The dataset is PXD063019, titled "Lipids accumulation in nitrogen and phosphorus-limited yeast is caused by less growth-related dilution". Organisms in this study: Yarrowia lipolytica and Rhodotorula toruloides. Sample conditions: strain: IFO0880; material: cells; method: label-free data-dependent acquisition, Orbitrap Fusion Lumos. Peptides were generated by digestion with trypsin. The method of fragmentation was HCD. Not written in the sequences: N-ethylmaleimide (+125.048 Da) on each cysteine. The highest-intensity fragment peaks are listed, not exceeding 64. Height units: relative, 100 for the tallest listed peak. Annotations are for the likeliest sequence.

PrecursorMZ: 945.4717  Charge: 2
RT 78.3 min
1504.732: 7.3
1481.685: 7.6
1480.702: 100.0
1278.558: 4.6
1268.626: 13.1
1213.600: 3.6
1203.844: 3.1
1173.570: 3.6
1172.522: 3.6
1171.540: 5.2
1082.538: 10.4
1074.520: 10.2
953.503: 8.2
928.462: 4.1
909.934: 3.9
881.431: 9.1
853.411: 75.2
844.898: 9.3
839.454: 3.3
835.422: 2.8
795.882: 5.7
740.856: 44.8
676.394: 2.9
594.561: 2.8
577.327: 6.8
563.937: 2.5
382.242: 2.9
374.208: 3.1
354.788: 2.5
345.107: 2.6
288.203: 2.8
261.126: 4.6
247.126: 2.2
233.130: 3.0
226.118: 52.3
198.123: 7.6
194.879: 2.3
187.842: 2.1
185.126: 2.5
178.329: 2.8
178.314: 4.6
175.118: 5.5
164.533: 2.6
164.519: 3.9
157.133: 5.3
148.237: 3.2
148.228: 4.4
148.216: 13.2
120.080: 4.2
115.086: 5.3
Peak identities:
175.118  y1+
288.203  y2+
577.327  y5+
676.394  y6+
839.454  y7+
953.503  y8+
1082.538  y9+
1268.626  y10+
1480.702  y12+
740.856  y12++
853.411  y14++
185.126  b2+
795.882  y13-H2O++
844.898  y14-NH3++
157.133  a2+
198.123  internal PQ-CO
226.118  internal PQ
Peptide: AIPQPDWENYVSTTLR - 99%
Molecular formula: C85H128N22O27
Monoisotopic mass: 1888.9319 Da
Precursor mass error: -1.6 ppm
Intensity explained: 71%